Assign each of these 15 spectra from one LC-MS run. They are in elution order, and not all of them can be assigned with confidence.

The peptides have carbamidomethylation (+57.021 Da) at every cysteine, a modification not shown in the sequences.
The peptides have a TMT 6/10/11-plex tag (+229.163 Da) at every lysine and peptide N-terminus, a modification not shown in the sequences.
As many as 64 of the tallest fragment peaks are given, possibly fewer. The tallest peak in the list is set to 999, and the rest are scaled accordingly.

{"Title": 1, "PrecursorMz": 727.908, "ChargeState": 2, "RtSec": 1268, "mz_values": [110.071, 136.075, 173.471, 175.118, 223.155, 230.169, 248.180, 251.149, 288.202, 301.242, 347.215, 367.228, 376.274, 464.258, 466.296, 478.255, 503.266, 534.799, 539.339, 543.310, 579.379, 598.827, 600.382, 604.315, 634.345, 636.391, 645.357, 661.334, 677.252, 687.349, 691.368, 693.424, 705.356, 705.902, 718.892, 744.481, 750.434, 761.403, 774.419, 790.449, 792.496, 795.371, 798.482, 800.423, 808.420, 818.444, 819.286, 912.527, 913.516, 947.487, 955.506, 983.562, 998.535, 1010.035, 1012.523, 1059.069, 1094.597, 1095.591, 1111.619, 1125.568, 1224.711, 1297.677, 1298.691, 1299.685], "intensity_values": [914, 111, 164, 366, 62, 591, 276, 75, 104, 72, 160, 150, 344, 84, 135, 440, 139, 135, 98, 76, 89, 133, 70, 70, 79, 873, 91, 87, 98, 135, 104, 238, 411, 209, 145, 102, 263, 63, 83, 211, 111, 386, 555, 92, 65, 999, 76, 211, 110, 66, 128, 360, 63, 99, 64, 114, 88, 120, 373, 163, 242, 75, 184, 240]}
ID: VNMAYATTVVR via the M+1 peak (50%) or none of these (50%)
Peak annotations:
136.075,Y immonium
175.118,y1
230.169,whole tag
301.242,a1
645.357,b4
718.892,precursor-NH3 2+
808.420,b5
1125.568,y10

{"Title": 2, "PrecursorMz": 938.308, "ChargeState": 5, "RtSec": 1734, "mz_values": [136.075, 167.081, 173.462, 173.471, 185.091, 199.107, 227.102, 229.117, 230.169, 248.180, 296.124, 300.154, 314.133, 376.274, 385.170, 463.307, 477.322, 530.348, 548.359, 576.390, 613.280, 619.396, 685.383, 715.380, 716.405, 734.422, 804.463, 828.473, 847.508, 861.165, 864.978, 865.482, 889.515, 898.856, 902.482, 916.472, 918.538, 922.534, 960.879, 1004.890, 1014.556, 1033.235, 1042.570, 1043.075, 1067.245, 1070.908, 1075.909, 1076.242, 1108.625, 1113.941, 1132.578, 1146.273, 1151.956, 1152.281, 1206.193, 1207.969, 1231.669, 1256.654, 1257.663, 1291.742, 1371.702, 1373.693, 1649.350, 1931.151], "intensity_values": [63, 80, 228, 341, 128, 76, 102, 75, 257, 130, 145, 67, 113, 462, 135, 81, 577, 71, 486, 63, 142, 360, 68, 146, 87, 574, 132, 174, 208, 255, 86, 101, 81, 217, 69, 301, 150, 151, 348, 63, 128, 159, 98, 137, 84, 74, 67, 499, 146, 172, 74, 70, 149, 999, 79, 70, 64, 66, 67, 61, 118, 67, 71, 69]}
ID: QIEN(deam)LQTQADKPIKDAVIADCGELDPSEALDAATK via the M+2 peak (75%) or Q(deam)IENLQTQADKPIKDAVIADCGELDPSEALDAATK via the M+2 peak (10%)
Peak annotations, assuming the first:
167.081,int PS-H2O
185.091,int PS
229.117,int N(deam)L
230.169,whole tag
296.124,int PSE-H2O
300.154,int IAD
314.133,int PSE
376.274,y1
385.170,int PSEA
477.322,y2
530.348,y3-H2O
548.359,y3
613.280,int PSEALD
619.396,y4
715.380,b4
716.405,y5-H2O
734.422,y5
804.463,b15 3+
847.508,y6
861.165,b17 3+
864.978,b11 2+
865.482,b11 2+ isotope
898.856,b18 3+
916.472,y22 3+
918.538,y7
922.534,b19 3+
960.879,b20 3+
1033.235,b22 3+
1076.242,b23 3+
1113.941,b24 3+
1152.281,b25 3+
1206.193,b15 2+
1231.669,y10
1256.654,b9
1257.663,b9 isotope
1371.702,b10

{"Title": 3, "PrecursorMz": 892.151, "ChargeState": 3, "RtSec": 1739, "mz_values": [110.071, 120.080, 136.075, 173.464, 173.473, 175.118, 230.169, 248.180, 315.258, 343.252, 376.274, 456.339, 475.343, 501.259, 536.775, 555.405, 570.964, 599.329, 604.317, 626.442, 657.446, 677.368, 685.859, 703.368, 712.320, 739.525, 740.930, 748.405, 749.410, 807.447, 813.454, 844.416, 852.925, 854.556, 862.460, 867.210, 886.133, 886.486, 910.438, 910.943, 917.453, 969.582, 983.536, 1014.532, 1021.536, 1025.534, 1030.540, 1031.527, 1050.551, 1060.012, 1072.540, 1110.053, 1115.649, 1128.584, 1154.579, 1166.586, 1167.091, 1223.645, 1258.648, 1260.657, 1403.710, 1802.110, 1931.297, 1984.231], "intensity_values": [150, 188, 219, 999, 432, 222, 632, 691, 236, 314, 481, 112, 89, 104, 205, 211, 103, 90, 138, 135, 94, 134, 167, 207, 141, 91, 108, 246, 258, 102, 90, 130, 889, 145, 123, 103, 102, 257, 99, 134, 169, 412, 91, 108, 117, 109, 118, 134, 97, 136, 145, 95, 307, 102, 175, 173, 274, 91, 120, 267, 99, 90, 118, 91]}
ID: IIVAIDN(deam)PSDVCVISSRPFGQR via the M+1 peak (90%)
Molecular formula: C114[13C]4H194N31[15N]O36S | Calculated monoisotopic mass: 2672.4159 Da | Intensity explained: 37%
Peak annotations:
120.080,F immonium
175.118,y1
230.169,whole tag
315.258,a1
343.252,b1
456.339,b2
555.405,b3
604.317,y5
626.442,b4
703.368,y12 2+
739.525,b5
844.416,y15-NH3 2+
852.925,y15 2+
854.556,b6
886.133,precursor-NH3 3+
910.438,y16 2+
910.943,y16 2+ isotope
917.453,y8-NH3
969.582,b7
1030.540,y9-NH3
1060.012,y19 2+

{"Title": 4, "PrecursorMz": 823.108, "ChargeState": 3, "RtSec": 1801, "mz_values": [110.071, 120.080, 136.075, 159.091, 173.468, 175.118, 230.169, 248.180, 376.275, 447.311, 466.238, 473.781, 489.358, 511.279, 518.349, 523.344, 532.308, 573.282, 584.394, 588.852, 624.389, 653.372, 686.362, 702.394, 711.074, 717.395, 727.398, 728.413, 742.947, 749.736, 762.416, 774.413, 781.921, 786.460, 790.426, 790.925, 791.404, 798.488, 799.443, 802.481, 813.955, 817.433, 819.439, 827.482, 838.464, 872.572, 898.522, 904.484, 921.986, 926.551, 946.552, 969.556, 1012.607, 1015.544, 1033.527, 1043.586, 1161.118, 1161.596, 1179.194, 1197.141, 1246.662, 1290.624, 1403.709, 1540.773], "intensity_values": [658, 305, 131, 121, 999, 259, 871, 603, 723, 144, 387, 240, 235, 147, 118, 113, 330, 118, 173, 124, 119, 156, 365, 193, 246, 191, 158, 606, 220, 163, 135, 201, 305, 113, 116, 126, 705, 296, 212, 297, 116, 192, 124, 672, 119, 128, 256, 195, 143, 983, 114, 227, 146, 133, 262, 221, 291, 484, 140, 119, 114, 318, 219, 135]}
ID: VVDANVVHLEQEIPLN(deam)GSFR via the M+1 peak (90%)
Molecular formula: C107[13C]4H177N28[15N]O34 | Calculated monoisotopic mass: 2465.3117 Da | Intensity explained: 47%
Peak annotations:
110.071,H immonium
120.080,F immonium
175.118,y1
230.169,whole tag
466.238,y4
532.308,b8 2+
588.852,b9 2+
653.372,b10 2+
717.395,b11 2+
728.413,b5
781.921,b12 2+
791.404,y7
827.482,b6
838.464,b13 2+
904.484,y8
926.551,b7
1033.527,y9
1161.596,y10
1290.624,y11
1403.709,y12
1540.773,y13

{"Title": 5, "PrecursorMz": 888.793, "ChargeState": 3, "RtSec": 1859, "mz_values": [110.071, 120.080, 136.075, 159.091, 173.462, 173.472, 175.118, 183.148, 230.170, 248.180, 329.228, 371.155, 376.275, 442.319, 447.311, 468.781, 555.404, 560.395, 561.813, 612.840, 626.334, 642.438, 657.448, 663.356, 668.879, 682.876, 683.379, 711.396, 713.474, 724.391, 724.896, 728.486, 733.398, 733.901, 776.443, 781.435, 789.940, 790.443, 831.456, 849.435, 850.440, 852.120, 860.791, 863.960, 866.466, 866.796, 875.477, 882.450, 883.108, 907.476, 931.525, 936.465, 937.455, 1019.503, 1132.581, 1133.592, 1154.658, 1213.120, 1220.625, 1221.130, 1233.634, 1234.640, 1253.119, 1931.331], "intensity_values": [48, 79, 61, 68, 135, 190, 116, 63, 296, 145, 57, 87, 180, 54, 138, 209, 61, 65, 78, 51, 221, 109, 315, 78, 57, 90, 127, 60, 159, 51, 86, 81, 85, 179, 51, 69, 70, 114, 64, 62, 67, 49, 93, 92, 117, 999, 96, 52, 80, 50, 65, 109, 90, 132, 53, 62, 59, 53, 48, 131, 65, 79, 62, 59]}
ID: SFKDGEEITLM(ox)SWGNAFVR via the M+3 peak (99%)
Molecular formula: C114[13C]8H187N27[15N]2O35S | Calculated monoisotopic mass: 2660.3674 Da | Intensity explained: 53%
Peak annotations:
120.080,F immonium
159.091,W immonium
175.118,y1
230.170,whole tag
468.781,b4 2+
561.813,b6 2+
626.334,b7 2+
663.356,y6
682.876,b8 2+
683.379,b8 2+ isotope
724.391,b9-H2O 2+
724.896,b9-H2O 2+ isotope
733.398,b9 2+
733.901,b9 2+ isotope
781.435,b10-NH3 2+
789.940,b10 2+
790.443,b10 2+ isotope
849.435,y7
850.440,y7 isotope
866.466,precursor-CH4SO 3+
866.796,precursor-CH4SO 3+ isotope
936.465,y8
1019.503,y9-CH4SO
1132.581,y10-CH4SO
1133.592,y10-CH4SO isotope
1233.634,y11-CH4SO
1234.640,b7-NH3

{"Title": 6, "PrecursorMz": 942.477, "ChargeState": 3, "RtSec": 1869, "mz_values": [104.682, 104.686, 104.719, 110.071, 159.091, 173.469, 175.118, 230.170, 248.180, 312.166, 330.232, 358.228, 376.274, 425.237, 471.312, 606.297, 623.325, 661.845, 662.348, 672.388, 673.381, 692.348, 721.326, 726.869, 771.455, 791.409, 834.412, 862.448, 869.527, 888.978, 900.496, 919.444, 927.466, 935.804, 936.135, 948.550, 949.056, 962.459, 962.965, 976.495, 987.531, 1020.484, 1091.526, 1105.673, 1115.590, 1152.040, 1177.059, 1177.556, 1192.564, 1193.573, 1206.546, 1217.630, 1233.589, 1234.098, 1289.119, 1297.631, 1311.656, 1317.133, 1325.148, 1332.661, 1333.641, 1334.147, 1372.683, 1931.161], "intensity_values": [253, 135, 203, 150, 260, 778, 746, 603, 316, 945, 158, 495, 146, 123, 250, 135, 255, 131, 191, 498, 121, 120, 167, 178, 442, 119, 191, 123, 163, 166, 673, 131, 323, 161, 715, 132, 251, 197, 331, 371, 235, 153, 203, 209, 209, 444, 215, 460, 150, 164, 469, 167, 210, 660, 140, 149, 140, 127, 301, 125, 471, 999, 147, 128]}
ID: QLSNVESQQEELTAWLDRYER via the M+2 peak (99%)
Molecular formula: C119[13C]4H192N33[15N]O42 | Calculated monoisotopic mass: 2822.4038 Da | Intensity explained: 58%
Peak annotations:
159.091,W immonium
175.118,y1
230.170,whole tag
312.166,y4 2+
330.232,a1
358.228,b1
471.312,b2
606.297,y4-NH3
623.325,y4
661.845,y10 2+
662.348,y10 2+ isotope
672.388,b4
721.326,y5-NH3
771.455,b5
834.412,y6-NH3
900.496,b6
935.804,precursor-H2O 3+
936.135,precursor-NH3 3+
962.459,y15 2+
962.965,y15 2+ isotope
987.531,b7
1020.484,y7-NH3
1091.526,y8-NH3
1115.590,b8
1177.059,y19 2+
1177.556,y19 2+ isotope
1192.564,y9-NH3
1193.573,y9-NH3 isotope
1233.589,y20 2+
1234.098,y20 2+ isotope
1325.148,b20 2+
1372.683,b10

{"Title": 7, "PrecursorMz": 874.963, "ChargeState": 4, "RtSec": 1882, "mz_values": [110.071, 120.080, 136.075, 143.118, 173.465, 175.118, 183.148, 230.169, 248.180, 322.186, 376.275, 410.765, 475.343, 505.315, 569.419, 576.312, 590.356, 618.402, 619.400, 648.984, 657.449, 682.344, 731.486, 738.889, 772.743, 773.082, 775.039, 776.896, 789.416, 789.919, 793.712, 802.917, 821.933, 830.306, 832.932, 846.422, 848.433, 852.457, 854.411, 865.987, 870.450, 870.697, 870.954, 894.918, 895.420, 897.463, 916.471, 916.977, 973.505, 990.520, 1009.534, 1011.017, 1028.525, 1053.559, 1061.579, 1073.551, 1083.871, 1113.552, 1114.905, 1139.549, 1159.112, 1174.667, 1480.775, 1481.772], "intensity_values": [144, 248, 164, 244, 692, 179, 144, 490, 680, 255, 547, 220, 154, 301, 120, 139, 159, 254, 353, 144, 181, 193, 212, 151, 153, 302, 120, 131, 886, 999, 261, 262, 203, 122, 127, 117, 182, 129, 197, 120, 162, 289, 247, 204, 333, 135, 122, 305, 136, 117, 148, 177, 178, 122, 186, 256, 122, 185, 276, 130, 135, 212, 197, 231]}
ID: LLLHGGLYTAPLNIPAEESDAWGRPVGDFR via the M+3 peak (45%) or LLLHGGLYTAPLN(deam)IPAEESDAWGRPVGDFR via the M+2 peak (10%) or none of these (45%)
Either deamidation, or the instrument picked a heavier isotope.
Peak annotations, assuming the first:
110.071,H immonium
120.080,F immonium
136.075,Y immonium
175.118,y1
230.169,whole tag
322.186,y2
410.765,b6 2+
569.419,b3
590.356,b9-H2O 2+
854.411,y23 3+
894.918,y16 2+
895.420,y16 2+ isotope
1113.552,y20 2+
1159.112,b20-NH3 2+

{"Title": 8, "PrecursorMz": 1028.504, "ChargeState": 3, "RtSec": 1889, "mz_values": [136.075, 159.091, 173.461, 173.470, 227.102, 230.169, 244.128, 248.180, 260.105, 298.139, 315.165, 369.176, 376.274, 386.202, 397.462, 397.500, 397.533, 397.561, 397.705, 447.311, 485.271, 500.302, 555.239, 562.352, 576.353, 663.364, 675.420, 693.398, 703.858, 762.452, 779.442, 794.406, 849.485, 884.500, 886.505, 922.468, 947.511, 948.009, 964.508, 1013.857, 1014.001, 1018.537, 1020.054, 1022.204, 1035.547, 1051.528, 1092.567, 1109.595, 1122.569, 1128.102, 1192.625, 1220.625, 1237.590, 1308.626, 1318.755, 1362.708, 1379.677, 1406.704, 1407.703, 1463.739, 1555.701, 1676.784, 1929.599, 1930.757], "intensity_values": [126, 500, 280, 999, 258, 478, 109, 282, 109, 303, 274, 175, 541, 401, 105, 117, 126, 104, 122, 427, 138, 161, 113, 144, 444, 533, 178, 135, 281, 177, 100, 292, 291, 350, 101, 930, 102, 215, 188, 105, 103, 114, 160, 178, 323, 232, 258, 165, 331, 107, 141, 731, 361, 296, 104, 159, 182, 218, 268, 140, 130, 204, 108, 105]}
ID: AQAYMQLGQWPEAAADAECSVEAK via the M+1 peak (99%)
Molecular formula: C128[13C]8H210N32[15N]2O43S2 | Calculated monoisotopic mass: 3081.4942 Da | Intensity explained: 58%
Peak annotations:
136.075,Y immonium
159.091,W immonium
227.102,int PE
230.169,whole tag
260.105,int MQ
298.139,int PEA
369.176,int PEAA
376.274,y1
447.311,y2
500.302,b3
555.239,int PEAAAD
576.353,y3
663.364,b4
675.420,y4
762.452,y5
794.406,b5
922.468,b6
1035.547,b7
1051.528,y7
1092.567,b8
1122.569,y8
1192.625,a9
1220.625,b9
1237.590,y9
1308.626,y10
1379.677,y11
1406.704,b10
1407.703,b10 isotope
1676.784,y14

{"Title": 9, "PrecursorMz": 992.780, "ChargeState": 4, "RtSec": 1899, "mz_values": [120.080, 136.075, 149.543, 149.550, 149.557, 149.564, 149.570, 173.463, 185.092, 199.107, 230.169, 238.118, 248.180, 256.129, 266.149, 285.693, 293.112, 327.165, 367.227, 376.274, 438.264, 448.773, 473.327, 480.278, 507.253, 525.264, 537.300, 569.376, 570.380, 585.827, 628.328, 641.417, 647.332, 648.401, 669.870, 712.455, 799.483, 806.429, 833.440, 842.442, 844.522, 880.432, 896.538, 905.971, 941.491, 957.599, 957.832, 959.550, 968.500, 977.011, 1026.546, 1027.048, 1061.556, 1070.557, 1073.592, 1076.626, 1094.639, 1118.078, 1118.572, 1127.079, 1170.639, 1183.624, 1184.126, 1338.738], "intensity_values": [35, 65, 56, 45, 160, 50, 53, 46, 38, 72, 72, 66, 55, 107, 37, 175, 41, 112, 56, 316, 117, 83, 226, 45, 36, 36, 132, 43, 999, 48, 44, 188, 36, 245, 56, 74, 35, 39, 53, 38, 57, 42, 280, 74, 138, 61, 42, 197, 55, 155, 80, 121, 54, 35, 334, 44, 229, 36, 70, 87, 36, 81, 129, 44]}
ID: HAPLPVDNPPAWSAQAAVSNILYETPTPSAAPPK via the M+2 peak (90%) or HAPLPVDNPPAWSAQAAVSN(deam)ILYETPTPSAAPPK via the M+1 peak (5%)
Either deamidation, or the instrument picked a heavier isotope.
Molecular formula: C176[13C]8H283N43[15N]2O52 | Calculated monoisotopic mass: 3965.1093 Da | Intensity explained: 86%
Peak annotations, assuming the first:
136.075,Y immonium
185.092,int PS
199.107,int TP
230.169,whole tag
238.118,int PSA-H2O
256.129,int PSA
266.149,int PPA
285.693,y3 2+
293.112,int YE
327.165,int PSAA
367.227,b1
376.274,y1
438.264,b2
448.773,y7 2+
473.327,y2
480.278,b7 2+
525.264,int PTPSAA
537.300,b8 2+
570.380,y3
585.827,b9 2+
641.417,y4
648.401,b4
669.870,b11 2+
712.455,y5
799.483,y6
806.429,b13 2+
844.522,b6
896.538,y7
905.971,b15 2+
941.491,b16 2+
959.550,b7
968.500,b17-NH3 2+
977.011,b17 2+
1026.546,b18 2+
1027.048,b18 2+ isotope
1061.556,b19-NH3 2+
1073.592,b8
1076.626,y9-H2O
1094.639,y9
1118.078,b20-H2O 2+
1118.572,b20-NH3 2+
1127.079,b20 2+
1170.639,b9
1183.624,b21 2+
1184.126,b21 2+ isotope
1338.738,b11

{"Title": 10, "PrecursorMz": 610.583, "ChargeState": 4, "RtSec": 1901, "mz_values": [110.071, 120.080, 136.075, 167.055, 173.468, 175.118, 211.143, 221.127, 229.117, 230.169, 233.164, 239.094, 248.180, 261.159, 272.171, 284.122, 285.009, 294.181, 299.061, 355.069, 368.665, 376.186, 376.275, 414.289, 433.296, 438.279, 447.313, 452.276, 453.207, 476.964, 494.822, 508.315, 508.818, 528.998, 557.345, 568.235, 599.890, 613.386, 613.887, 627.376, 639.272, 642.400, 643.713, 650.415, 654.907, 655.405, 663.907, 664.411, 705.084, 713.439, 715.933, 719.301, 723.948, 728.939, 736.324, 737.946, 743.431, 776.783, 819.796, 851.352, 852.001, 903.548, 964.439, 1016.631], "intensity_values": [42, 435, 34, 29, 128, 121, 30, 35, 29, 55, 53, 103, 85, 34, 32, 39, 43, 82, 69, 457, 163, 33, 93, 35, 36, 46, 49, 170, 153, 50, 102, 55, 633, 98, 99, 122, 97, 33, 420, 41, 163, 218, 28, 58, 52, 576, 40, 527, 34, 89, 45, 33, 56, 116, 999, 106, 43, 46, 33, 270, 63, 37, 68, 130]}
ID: KQGMLPLTFIDPADYDR via the M+1 peak (99%)
Molecular formula: C105[13C]8H178N24[15N]2O31S | Calculated monoisotopic mass: 2437.3081 Da | Intensity explained: 69%
Peak annotations:
120.080,F immonium
136.075,Y immonium
175.118,y1
211.143,int LP
229.117,int ID
230.169,whole tag
233.164,int FI-CO
261.159,int FI
284.122,int DPA
368.665,y6 2+
376.186,int FID
452.276,b4 2+
453.207,y3
508.818,b5 2+
557.345,b6 2+
568.235,y4
613.887,b7 2+
639.272,y5
655.405,b8-H2O 2+
664.411,b8 2+
719.301,y6-NH3
728.939,b9-H2O 2+
736.324,y6
737.946,b9 2+
851.352,y7
852.001,b11 2+
903.548,b4
964.439,y8
1016.631,b5

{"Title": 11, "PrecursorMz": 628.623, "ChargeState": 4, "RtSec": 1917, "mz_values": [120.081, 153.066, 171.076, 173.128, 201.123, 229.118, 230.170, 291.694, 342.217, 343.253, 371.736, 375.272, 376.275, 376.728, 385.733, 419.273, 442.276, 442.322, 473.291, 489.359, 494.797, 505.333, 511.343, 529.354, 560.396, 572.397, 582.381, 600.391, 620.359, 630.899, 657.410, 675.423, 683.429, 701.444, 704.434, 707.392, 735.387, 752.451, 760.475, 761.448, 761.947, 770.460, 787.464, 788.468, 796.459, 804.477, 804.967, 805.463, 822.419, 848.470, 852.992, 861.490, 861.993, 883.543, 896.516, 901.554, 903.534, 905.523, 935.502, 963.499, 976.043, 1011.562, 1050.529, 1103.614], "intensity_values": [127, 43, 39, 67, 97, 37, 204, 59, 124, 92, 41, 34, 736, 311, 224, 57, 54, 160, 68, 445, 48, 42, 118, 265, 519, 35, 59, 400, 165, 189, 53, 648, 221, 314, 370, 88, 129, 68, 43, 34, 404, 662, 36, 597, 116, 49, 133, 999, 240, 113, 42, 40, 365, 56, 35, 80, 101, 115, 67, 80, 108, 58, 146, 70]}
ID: LVSATSLSDFKDLDALK via the M+1 peak (99%)
Molecular formula: C105[13C]12H195N22[15N]3O34 | Calculated monoisotopic mass: 2509.4612 Da | Intensity explained: 82%
Peak annotations:
120.081,F immonium
173.128,int SL-CO
201.123,int SL
229.118,int DL
230.170,whole tag
343.253,b1
376.275,y1
442.322,b2
473.291,int KD
489.359,y2
505.333,int FK
511.343,b3-H2O
529.354,b3
560.396,y3
572.397,a4
582.381,b4-H2O
600.391,b4
620.359,int DFK
630.899,y7 2+
657.410,y4-H2O
675.423,y4
683.429,b5-H2O
701.444,b5
704.434,y8 2+
707.392,int SDFK
735.387,int DFKD
760.475,a6
761.947,y9 2+
770.460,b6-H2O
788.468,b6
796.459,y10-H2O 2+
804.477,b11 2+
805.463,y10 2+
861.993,b12 2+
883.543,b7-H2O
896.516,y12-H2O 2+
901.554,b7
903.534,y6
905.523,y12 2+
976.043,b14 2+
1011.562,b15 2+
1103.614,b9

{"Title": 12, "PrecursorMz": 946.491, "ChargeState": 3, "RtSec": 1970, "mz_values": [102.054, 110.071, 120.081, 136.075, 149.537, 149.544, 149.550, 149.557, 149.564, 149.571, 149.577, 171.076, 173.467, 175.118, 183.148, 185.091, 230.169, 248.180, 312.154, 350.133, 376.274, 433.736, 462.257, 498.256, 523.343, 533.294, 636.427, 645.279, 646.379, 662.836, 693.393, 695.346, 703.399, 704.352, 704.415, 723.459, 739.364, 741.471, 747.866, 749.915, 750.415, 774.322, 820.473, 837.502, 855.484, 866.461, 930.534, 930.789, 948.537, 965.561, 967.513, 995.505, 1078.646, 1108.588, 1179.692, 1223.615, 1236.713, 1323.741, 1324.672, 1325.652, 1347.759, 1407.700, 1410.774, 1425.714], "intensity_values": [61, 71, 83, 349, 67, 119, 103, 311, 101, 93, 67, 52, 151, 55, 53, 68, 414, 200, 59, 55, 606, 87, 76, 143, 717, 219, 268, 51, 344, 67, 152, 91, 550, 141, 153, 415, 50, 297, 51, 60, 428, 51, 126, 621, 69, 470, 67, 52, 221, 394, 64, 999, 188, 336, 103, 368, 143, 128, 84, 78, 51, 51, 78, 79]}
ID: MTALGYEIDTTSSGTLQNSLFK via the M+2 peak (90%)
Molecular formula: C119[13C]8H205N27[15N]2O41S | Calculated monoisotopic mass: 2834.4778 Da | Intensity explained: 70%
Peak annotations:
102.054,E immonium
120.081,F immonium
136.075,Y immonium
230.169,whole tag
350.133,int GYE
376.274,y1
462.257,b2
523.343,y2
533.294,b3
636.427,y3
646.379,b4
703.399,b5
723.459,y4
820.473,y5-NH3
837.502,y5
866.461,b6
948.537,y6-NH3
965.561,y6
967.513,a7
995.505,b7
1078.646,y7
1108.588,b8
1179.692,y8
1223.615,b9
1236.713,y9
1323.741,y10
1324.672,b10
1407.700,b11-H2O
1410.774,y11
1425.714,b11

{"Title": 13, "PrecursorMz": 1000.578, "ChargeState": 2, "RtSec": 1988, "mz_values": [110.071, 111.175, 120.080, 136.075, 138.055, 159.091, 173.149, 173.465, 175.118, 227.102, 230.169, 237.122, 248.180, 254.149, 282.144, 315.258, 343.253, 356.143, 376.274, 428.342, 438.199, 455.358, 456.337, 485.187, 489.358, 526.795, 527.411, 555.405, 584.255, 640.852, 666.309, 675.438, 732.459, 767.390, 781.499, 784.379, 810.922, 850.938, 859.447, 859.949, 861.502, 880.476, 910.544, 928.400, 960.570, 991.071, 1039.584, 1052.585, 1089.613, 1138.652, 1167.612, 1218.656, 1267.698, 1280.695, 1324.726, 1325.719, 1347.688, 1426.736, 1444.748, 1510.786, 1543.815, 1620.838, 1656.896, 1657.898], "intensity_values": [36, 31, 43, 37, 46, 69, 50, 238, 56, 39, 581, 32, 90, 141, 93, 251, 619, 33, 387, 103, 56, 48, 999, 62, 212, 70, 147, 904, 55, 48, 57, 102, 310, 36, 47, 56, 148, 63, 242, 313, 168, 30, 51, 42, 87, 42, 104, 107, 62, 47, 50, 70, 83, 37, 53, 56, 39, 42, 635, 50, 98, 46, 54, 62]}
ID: IIVPEEEVEGWIK via the M+1 peak (99%)
Molecular formula: C88[13C]8H153N17[15N]2O26 | Calculated monoisotopic mass: 1998.1443 Da | Intensity explained: 74%
Peak annotations:
159.091,W immonium
227.102,int PE
230.169,whole tag
315.258,a1
343.253,b1
356.143,int PEE
376.274,y1
428.342,a2
456.337,b2
485.187,int PEEE
489.358,y2
527.411,a3
555.405,b3
584.255,int PEEEV
675.438,y3
732.459,y4
781.499,b5
861.502,y5
910.544,b6
960.570,y6
991.071,precursor-H2O 2+
1039.584,b7
1089.613,y7
1138.652,b8
1218.656,y8
1267.698,b9
1324.726,b10
1325.719,b10 isotope
1347.688,y9
1426.736,y10-H2O
1444.748,y10
1510.786,b11
1543.815,y11
1656.896,y12
1657.898,y12 isotope

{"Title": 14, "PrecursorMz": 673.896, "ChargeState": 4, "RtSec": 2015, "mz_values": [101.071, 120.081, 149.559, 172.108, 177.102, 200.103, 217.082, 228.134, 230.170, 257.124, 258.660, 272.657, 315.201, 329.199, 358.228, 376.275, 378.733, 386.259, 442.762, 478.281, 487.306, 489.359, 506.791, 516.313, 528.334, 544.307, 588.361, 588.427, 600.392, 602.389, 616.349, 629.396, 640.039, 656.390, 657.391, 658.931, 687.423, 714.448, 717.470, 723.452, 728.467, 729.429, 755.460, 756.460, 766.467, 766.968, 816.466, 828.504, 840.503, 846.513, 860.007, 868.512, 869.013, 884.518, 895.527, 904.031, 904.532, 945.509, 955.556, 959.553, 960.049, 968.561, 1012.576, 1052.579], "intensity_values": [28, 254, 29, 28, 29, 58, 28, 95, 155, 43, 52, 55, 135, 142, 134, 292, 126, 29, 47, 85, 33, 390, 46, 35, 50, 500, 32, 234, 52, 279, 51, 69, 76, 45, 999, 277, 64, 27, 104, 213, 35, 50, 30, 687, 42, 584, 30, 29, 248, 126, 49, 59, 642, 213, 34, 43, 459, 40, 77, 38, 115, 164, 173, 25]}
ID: QWLVQAGFSEIKEEVIK via the M+1 peak (99%)
Molecular formula: C117[13C]12H206N25[15N]3O33 | Calculated monoisotopic mass: 2690.5616 Da | Intensity explained: 87%
Peak annotations:
101.071,Q immonium
120.081,F immonium
172.108,int QA-CO
200.103,int QA
217.082,int SE
228.134,int VQ
230.170,whole tag
257.124,int QAG
358.228,b1
376.275,y1
487.306,int KE
489.359,y2
516.313,a2
544.307,b2
588.427,y3
600.392,int EIK
602.389,y6 2+
616.349,int KEE
629.396,a3
657.391,b3
658.931,y7 2+
687.423,int SEIK
714.448,y8-H2O 2+
717.470,y4
723.452,y8 2+
728.467,a4
729.429,int EIKE
756.460,b4
766.968,y9 2+
828.504,y5-H2O
840.503,y10 2+
846.513,y5
860.007,y11-H2O 2+
869.013,y11 2+
884.518,b5
895.527,y12-H2O 2+
904.532,y12 2+
955.556,b6
959.553,y13-H2O 2+
960.049,y13-NH3 2+
968.561,y13 2+
1012.576,b7
1052.579,b14 2+

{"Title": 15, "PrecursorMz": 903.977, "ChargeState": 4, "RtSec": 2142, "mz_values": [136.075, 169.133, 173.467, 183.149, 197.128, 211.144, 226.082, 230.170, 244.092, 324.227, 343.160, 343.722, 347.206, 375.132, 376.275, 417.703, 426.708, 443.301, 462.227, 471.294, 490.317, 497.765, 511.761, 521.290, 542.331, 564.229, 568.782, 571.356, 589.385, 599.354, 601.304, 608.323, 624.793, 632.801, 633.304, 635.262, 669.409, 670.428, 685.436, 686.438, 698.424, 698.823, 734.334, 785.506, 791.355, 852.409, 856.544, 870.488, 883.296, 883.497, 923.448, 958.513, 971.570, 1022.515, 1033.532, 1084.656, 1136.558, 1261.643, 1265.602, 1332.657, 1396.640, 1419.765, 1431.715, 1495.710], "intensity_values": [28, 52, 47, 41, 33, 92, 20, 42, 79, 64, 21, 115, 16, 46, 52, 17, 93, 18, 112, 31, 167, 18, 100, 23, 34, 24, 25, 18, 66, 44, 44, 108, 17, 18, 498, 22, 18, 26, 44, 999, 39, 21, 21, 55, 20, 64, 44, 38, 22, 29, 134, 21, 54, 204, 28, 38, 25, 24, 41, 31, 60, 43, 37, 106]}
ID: QYSPM(ox)AVNEMVPLIFAGVN(deam)GYLDAVPVNK via the M+1 peak (90%)
Molecular formula: C159[13C]8H261N35[15N]2O47S2 | Calculated monoisotopic mass: 3610.8821 Da | Intensity explained: 68%
Peak annotations:
136.075,Y immonium
169.133,int VP-CO
183.149,int PL-CO
197.128,int VP
211.144,int PL
226.082,int NE-H2O
230.170,whole tag
244.092,int NE
324.227,int PLI
343.160,int VNE
343.722,y4 2+
375.132,int NEM
376.275,y1
471.294,int PLIF
490.317,y2
521.290,b2
542.331,int PLIFA
589.385,y3
599.354,int PLIFAG
608.323,b3
669.409,y4-NH3
686.438,y4
785.506,y5
852.409,b5
856.544,y6
923.448,b6
958.513,b7-CH4SO
971.570,y7
1022.515,b7
1084.656,y8
1136.558,b8
1265.602,b9
1396.640,b10
1419.765,y11
1431.715,b11-CH4SO
1495.710,b11

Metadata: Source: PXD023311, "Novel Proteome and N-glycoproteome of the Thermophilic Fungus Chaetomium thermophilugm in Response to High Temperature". The sample under study is from Thermochaetoides thermophila. Sample conditions: strain: CGMCC 3.17990; material: mycelium; medium: CCM medium; time: 3 days growth; temperature: 30, 50 and 55 °C mixed in one TMT set; fraction: 12. The digest was prepared with trypsin. For these measurements the instrument was Q Exactive Plus and fragmentation was done by HCD.